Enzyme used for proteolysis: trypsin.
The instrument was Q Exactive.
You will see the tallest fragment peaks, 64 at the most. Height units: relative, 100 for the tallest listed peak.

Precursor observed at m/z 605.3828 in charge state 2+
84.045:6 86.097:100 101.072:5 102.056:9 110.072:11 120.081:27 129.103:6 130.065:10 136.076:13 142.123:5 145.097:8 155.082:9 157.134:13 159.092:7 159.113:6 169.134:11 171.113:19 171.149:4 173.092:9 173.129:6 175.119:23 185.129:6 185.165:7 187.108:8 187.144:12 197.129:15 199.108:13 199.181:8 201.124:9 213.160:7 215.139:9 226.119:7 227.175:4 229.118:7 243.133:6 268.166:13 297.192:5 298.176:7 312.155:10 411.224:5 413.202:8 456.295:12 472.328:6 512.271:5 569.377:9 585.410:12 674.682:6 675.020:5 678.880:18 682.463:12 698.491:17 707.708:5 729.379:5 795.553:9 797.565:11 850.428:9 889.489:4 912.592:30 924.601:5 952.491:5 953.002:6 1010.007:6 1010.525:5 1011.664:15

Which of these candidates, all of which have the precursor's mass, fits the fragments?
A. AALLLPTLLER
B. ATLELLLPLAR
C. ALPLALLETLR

B, sequence ATLELLLPLAR. How many b and y ions match? 1 for A, 6 for B and 2 for C.

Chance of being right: 99%
Fragment ions:
* 175.119 = y1
* 456.295 = y4
* 569.377 = y5
* 682.463 = y6
* 795.553 = y7
* 173.092 = b2
* 155.082 = b2-H2O
* 268.166 = b3-H2O
* 145.097 = a2
* 84.045 = imm E-H2O
* 86.097 = imm L/I
* 102.056 = imm E